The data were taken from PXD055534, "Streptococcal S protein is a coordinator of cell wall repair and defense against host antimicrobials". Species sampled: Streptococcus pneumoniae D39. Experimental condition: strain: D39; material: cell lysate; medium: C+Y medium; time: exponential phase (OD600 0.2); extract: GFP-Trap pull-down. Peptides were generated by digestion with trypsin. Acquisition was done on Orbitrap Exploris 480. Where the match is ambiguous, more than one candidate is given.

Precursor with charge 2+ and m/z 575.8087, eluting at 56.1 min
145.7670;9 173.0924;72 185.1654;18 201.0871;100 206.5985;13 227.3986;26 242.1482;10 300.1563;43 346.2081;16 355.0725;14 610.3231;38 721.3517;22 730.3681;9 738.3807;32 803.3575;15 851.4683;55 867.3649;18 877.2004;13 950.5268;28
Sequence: AEVLQTYAQK 99%
Calculated monoisotopic mass: 1149.6030 Da; Error: -0.1 ppm; Bonds covered: 5 of 9; Precursor neutral mass: 1149.603 Da
Matched peaks: 173.0924 a2, 201.0871 b2, 300.1563 b3, 346.2081 y3, 610.3231 y5, 721.3517 y6-NH3, 738.3807 y6, 851.4683 y7, 950.5268 y8